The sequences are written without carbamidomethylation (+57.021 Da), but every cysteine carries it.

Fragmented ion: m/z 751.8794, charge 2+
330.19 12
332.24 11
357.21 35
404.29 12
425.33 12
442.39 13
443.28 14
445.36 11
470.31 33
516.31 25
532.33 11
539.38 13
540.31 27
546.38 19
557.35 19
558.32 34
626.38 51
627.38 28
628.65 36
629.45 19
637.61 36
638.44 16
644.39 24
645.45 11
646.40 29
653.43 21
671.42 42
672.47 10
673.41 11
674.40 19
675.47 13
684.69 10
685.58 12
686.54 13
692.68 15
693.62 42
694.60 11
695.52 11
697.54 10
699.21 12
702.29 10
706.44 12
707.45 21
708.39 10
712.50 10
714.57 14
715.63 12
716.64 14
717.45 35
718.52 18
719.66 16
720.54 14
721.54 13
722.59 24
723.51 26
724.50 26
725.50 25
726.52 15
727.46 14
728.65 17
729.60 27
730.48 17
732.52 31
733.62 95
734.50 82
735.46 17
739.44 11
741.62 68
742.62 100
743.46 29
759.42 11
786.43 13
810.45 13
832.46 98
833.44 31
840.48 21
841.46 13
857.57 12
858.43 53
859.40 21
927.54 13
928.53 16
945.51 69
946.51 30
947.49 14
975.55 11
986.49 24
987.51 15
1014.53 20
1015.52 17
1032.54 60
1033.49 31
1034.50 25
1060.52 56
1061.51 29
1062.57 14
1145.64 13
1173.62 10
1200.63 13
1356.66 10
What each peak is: y4 = 404.29; y5 = 532.33; y6 = 646.40; y7 = 717.45; y8 = 832.46; y9 = 945.51; y10 = 1060.52; y11 = 1173.62; b3 = 330.19; b4 = 443.28; b5 = 558.32; b6 = 671.42; b7 = 786.43; b13 = 1356.66; y9-H2O = 927.54; y9-NH3 = 928.53; b4-H2O = 425.33; b5-H2O = 540.31; b6-H2O = 653.43; prec-H2O++ = 742.62; b6 M+1 = 672.47; y7 M+1 = 718.52; y8 M+1 = 833.44; y9 M+1 = 946.51; y10 M+1 = 1061.51
Top hit: LDTLDIDANQGTVK
Confidence in the match: 90%
Molecular formula: C63H107N17O25 | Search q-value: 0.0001 | Observed mass: 1501.744 Da | Residues whose order the peaks leave open: L1-T3, G11-V13

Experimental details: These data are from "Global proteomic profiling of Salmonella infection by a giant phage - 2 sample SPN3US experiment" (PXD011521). The digest was prepared with trypsin. Spectra from LTQ Orbitrap Velos. Fragment m/z values are accurate only to about 0.5.